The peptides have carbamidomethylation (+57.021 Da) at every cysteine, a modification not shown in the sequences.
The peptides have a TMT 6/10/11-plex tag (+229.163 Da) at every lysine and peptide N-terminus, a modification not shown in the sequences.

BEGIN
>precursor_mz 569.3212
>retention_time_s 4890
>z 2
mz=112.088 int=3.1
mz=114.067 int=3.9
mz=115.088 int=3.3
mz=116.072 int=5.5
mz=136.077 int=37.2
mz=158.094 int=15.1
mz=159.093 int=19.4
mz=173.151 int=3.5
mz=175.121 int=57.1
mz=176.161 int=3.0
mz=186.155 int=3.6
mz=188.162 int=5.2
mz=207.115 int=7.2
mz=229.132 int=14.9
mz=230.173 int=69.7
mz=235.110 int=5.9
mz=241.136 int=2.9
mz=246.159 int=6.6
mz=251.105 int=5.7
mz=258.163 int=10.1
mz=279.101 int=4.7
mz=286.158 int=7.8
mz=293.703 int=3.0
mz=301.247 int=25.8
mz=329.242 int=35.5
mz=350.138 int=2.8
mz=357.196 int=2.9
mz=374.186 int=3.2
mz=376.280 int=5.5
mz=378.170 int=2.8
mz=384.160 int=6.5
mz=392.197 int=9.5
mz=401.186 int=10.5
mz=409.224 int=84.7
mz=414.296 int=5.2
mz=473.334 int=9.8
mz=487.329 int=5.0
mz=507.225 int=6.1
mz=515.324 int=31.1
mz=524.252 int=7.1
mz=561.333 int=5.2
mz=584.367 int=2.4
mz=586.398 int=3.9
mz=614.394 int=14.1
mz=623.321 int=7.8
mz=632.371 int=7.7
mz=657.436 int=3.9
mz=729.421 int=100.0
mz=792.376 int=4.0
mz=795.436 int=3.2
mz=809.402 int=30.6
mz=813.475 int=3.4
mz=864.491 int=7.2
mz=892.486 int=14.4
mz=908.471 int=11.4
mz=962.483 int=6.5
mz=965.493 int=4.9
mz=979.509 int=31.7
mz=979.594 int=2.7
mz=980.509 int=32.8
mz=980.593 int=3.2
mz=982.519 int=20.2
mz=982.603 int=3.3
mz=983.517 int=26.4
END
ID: VWVDYAR
Estimated confidence: 0.99
Elemental formula: C51[13C]4H81N12[15N]O13; Calculated monoisotopic mass: 1136.6181 Da; Error: +8.5 ppm; Intensity explained: 74%; Protein match: LL-diaminopimelate aminotransferase (dapL, Q18T09); Location: 201-207; Taxon: Desulfitobacterium hafniense; Residues whose order the peaks leave open: none
Peak identities:
Imm-R-NH3 112.09
Imm-Y 136.08
y1-NH3 158.09
Imm-W 159.09
y1 175.12
internal YA-CO 207.12
y2-NH3 229.13
whole tag 230.17
internal YA 235.11
y2 246.16
internal DY-CO 251.11
internal WV-CO 258.16
internal DY 279.10
internal WV 286.16
a1 301.25
b1 329.24
internal DYA 350.14
internal VDY 378.17
y3-NH3 392.20
internal WVD 401.19
y3 409.22
a2 487.33
y4-NH3 507.23
b2 515.32
y4 524.25
a3 586.40
b3 614.39
y5 623.32
b4 729.42
y6-NH3 792.38
y6 809.40
a5 864.49
b5 892.49

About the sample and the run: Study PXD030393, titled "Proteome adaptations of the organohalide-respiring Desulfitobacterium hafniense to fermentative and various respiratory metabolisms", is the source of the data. Organism(s): Desulfitobacterium hafniense DCB-2. Conditions of this sample: strain: DCB-2; material: cells; extract: OFF-Gel peptide fraction; fraction: 07. Peptides were produced with trypsin as the protease. Instrument = Orbitrap Fusion Lumos; fragmentation = HCD.